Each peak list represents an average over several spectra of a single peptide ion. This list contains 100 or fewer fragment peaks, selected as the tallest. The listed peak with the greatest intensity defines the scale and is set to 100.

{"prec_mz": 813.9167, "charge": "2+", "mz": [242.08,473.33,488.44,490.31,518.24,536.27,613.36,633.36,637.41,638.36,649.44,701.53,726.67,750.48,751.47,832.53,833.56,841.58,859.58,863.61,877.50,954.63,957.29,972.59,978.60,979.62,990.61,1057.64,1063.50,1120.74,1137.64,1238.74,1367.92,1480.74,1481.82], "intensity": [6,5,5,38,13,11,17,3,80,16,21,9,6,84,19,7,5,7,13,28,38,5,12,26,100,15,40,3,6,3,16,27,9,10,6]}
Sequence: GTTEFIDILFDDIK
Confidence: very strong, 99%
Mods: none; Formula: C75H115N15O25; Calculated mass: 1625.8189 Da; Backbone bonds with an ion: 9 of 13
What each peak is:
- 242.08: b3-H2O
- 473.33: y4-NH3
- 490.31: y4
- 518.24: b5-H2O
- 536.27: b5
- 637.41: y5
- 638.36: y5 iso1
- 649.44: b6
- 750.48: y6
- 751.47: y6 iso1
- 859.58: b8-H2O
- 863.61: y7
- 877.50: b8
- 972.59: b9-H2O
- 978.60: y8
- 979.62: y8 iso1
- 990.61: b9
- 1137.64: b10
- 1238.74: y10
- 1367.92: y11
- 1480.74: b13
- 1481.82: b13 iso1

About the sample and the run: The sample comes from Plasmodium falciparum. The method of fragmentation was CID. Fragment m/z values are accurate only to about 0.5.